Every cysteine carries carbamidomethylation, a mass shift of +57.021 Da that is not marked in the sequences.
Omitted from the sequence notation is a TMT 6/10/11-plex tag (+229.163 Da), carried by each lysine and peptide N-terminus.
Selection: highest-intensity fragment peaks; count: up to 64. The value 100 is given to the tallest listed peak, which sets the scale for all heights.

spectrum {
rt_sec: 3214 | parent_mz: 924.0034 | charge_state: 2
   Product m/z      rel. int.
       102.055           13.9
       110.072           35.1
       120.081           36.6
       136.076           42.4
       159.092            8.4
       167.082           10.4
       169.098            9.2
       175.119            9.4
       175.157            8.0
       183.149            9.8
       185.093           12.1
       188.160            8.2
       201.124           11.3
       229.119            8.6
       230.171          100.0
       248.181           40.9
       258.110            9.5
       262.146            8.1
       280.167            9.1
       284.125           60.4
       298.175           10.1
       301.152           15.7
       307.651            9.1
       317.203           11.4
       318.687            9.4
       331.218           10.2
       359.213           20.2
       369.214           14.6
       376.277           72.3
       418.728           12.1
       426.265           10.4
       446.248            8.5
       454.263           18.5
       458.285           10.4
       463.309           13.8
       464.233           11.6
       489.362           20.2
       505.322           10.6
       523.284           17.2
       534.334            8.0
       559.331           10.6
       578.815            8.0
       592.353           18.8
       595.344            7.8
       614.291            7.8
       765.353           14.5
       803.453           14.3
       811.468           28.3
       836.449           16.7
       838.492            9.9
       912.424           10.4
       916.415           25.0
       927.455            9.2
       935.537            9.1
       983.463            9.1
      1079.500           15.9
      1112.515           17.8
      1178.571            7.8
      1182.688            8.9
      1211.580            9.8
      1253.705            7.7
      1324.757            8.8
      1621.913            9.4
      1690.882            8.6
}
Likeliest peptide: EYNEFAEVFLK (0.99)
Mods: only the fixed ones | Elemental formula: C82[13C]8H133N15[15N]2O24 | Monoisotopic mass: 1845.9918 Da | Intensity explained: 36% | From protein: Importin-7 (IPO7, O95373) | Protein's organism: Homo sapiens | Order not fixed by the main ion series: Y2-E4
Matched peaks: 102.055: imm(E), 120.081: imm(F), 136.076: imm(Y), 230.171: intact tag, 331.218: a1, 359.213: b1, 376.277: y1, 489.362: y2, 765.353: b4, 912.424: b5, 983.463: b6, 1112.515: b7, 1211.580: b8

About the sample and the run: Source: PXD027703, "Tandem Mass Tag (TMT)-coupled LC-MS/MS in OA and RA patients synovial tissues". The origin of the sample is Homo sapiens. Protease for the digest: trypsin. Acquisition: HCD on Q Exactive.